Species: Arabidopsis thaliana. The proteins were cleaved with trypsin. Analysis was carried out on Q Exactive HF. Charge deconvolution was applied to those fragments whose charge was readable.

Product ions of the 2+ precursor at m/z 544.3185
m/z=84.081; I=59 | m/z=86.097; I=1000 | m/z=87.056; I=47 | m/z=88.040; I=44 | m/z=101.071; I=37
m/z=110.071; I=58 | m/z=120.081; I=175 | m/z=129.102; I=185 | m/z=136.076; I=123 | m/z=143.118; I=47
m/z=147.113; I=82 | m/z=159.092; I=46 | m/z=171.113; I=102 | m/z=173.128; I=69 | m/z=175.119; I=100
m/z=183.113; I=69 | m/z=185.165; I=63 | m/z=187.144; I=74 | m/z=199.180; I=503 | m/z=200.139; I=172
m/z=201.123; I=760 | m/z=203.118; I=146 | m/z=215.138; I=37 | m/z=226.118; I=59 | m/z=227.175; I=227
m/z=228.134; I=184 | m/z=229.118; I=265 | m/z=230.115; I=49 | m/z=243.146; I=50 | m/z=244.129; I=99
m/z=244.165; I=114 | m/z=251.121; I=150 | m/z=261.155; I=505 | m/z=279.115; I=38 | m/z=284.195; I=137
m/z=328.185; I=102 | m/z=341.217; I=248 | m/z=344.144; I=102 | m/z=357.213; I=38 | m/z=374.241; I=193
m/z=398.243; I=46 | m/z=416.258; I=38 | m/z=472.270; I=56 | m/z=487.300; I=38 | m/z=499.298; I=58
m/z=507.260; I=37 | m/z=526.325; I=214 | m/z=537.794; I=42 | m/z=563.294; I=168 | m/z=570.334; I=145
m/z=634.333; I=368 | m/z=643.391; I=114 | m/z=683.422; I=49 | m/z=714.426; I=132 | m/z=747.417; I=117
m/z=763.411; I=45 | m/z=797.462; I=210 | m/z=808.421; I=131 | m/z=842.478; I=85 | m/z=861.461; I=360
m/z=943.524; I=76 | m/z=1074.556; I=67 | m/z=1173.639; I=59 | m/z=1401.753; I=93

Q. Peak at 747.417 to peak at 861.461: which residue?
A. Taking the difference yields 114.044, in agreement with asparagine (N), residue mass 114.043.

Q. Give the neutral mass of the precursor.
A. 1086.622 Da, obtained as 2 × (m/z − 1.00728).

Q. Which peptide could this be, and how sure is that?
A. LLNIAM(ox)QLR
Match probability: 99%

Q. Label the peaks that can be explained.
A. {"Imm-L/I": 86.097, "Imm-N": 87.056, "Imm-Q": 101.071, "y1": 175.119, "a2": 199.180, "b2": 227.175, "b3": 341.217, "y3": 416.258, "y4-CH4SO": 499.298, "y4": 563.294, "y5-CH4SO": 570.334, "y5": 634.333, "y6-CH4SO": 683.422, "y6": 747.417, "y7-CH4SO": 797.462, "y7": 861.461}